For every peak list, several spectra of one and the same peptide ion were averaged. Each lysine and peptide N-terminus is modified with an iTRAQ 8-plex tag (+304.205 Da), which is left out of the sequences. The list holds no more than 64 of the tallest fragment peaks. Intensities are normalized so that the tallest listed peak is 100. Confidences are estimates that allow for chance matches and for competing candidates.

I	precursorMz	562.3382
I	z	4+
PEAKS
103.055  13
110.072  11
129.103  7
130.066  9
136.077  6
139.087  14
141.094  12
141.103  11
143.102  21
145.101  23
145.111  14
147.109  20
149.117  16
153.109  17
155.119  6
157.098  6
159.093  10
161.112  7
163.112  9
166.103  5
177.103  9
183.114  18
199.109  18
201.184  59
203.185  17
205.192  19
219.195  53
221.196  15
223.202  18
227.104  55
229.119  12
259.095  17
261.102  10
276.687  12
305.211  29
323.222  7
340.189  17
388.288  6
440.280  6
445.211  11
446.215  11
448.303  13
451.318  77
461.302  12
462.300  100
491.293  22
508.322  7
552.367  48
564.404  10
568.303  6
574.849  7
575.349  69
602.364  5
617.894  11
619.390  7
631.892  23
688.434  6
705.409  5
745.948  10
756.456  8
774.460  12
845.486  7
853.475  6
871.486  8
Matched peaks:
| m/z | ion |
|---|---|
| 451.318 | y1 +K |
| 552.367 | y2 +T |
| 276.687 | y2^2 |
| 756.456 | y4 +GF |
| 871.486 | y5 +D |
| 491.293 | b1 +W |
| 462.300 | b2^2 +K |
| 575.349 | b4^2 +PE |
| 631.892 | b5^2 +I |
| 688.434 | b6^2 +L |
| 745.948 | b7^2 +D |
| 774.460 | b8^2 +G |
| 853.475 | y5-18 |
| 340.189 | int(PEI) |
| 568.303 | int(PEILD) |
| 159.093 | immonium W |
| 305.211 | intact tag |
Peptide: WKPEILDGFTK, 0.99
Modified residues: only the fixed ones
Chemical formula: C85[13C]21H168N23[15N]3O26
Matched intensity: 41%
Bonds covered: 9 of 10
Protein match: Oligoribonuclease (orn, P0A784)
Protein positions: 144-154
Taxon: Escherichia coli

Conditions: Species of origin: Escherichia coli. Acquired with HCD fragmentation.